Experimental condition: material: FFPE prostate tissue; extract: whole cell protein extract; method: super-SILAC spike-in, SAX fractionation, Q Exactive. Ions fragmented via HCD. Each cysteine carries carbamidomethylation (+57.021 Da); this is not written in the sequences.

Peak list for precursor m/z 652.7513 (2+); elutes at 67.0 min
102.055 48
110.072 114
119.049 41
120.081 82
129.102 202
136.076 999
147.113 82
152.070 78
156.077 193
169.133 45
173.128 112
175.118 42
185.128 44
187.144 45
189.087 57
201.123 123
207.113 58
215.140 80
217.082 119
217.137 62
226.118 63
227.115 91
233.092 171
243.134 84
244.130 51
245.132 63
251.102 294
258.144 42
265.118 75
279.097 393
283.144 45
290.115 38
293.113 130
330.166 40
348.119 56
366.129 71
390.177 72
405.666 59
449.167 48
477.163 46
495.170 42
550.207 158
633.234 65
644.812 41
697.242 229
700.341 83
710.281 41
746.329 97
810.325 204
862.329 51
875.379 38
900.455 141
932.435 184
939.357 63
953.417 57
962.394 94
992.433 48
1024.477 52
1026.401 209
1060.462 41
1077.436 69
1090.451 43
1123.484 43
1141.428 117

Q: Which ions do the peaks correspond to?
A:
- y1 +H, 156.077
- y2 +A, 227.115
- y3 +Y, 390.177
- y4 +C, 550.207
- y5 +M(+15.99), 697.242
- y6 +L, 810.325
- y6++, 405.666
- y8 +SE, 1026.401
- y9 +D, 1141.428
- b2 +YD, 279.097
- b3 +S, 366.129
- b4 +E, 495.170
- y6-CH4SO, 746.329
- y9-CH4SO, 1077.436
- b3-H2O, 348.119
- b4-H2O, 477.163
- a2, 251.102
- int SE-CO, 189.087
- int EL-CO, 215.140
- int SE, 217.082
- int EL, 243.134
- int SEL, 330.166
- E immonium, 102.055
- H immonium, 110.072
- Y immonium, 136.076

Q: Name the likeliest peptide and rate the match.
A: {"YDSELM(+15.99)CYAH": "almost certain"}

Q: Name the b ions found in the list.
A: b2, b3 and b4.

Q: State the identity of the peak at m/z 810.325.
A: The ion y6 accounts for m/z 810.325: the last 6 residues (LMCYAH), charge 1+.

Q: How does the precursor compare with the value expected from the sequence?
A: Calc. m/z 652.7497, error +2.4 ppm.